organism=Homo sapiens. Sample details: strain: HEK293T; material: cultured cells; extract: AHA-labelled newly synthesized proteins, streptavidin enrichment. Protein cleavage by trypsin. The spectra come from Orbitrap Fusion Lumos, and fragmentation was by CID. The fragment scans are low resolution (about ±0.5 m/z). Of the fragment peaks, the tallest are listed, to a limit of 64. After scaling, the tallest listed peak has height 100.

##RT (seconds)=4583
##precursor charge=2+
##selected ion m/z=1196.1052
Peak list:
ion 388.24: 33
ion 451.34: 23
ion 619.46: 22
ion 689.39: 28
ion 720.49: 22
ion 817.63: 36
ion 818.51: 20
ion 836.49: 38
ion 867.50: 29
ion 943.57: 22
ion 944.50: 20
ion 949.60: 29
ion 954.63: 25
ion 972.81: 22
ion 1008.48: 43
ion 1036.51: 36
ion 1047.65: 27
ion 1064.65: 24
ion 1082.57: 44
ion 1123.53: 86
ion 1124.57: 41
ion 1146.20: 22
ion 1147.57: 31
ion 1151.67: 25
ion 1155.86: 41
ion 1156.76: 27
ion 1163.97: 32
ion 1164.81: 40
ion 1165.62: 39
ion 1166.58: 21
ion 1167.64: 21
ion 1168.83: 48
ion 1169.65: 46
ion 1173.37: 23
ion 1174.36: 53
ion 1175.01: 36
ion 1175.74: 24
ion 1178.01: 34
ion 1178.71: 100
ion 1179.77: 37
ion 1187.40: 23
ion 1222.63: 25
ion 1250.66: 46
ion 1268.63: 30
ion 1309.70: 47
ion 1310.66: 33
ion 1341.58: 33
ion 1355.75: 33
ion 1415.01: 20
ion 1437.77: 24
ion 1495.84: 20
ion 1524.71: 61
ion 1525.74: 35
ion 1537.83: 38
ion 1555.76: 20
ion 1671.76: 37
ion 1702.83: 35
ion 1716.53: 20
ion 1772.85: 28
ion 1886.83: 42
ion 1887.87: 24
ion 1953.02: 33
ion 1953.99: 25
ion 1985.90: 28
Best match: [TMTpro]-TVNTFSQSVSSLFGEDNVR (99%)
Elemental formula: C97[13C]7H164N26[15N]2O36; Calculated mass: 2390.2039 Da; Share of listed intensity explained: 51%; Backbone bonds with an ion: 14 of 18; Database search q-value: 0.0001; From protein: BRI3-binding protein (BRI3BP, Q8WY22); Species: Homo sapiens; Observed mass: 2390.196 Da
Labelled peaks: 388.24 (y3+) | 619.46 (b3+) | 689.39 (y6+) | 720.49 (b4+) | 836.49 (y7+ or y15++) | 867.50 (b5+) | 949.60 (y8+) | 954.63 (b6+) | 1036.51 (y9+) | 1064.65 (b7-H2O+) | 1082.57 (b7+) | 1123.53 (y10+) | 1124.57 (y10+ iso1) | 1151.67 (b8-H2O+) | 1187.40 (precursor-H2O++) | 1222.63 (y11+) | 1250.66 (b9-H2O+) | 1268.63 (b9+) | 1309.70 (y12+) | 1310.66 (y12+ iso1) | 1355.75 (b10+) | 1437.77 (y13+) | 1524.71 (y14+) | 1525.74 (y14+ iso1) | 1537.83 (b12-H2O+) | 1555.76 (b12+) | 1671.76 (y15+) | 1702.83 (b13+) | 1772.85 (y16+) | 1886.83 (y17+) | 1887.87 (y17+ iso1) | 1985.90 (y18+)